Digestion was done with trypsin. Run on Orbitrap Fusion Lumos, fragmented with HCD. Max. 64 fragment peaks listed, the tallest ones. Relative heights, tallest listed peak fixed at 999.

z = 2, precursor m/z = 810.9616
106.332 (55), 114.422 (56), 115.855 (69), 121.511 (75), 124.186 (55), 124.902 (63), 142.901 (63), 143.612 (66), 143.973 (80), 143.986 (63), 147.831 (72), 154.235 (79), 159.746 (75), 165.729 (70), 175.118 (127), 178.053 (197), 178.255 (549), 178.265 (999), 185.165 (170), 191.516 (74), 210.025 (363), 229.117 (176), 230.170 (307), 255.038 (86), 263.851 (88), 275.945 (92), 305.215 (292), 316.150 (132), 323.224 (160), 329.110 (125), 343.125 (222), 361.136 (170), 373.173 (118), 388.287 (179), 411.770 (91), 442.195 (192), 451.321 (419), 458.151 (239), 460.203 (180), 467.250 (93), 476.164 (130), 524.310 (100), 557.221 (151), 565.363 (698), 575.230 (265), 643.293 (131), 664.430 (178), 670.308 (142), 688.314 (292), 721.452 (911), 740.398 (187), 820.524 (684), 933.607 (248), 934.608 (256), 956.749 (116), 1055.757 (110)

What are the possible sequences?
IDSGSEVIVGVNK[+304.2071], very high, 99%

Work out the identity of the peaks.
451.32: y1 +K[+304.2071], 565.36: y2 +N, 664.43: y3 +V, 721.45: y4 +G, 820.52: y5 +V, 933.61: y6 +I, 229.12: b2 +ID, 316.15: b3 +S, 373.17: b4 +G, 460.20: b5 +S, 688.31: b7 +EV, 442.20: b5-H2O, 670.31: b7-H2O, 361.14: int(SGSE), 305.22: intact tag, 934.61: y6 isotope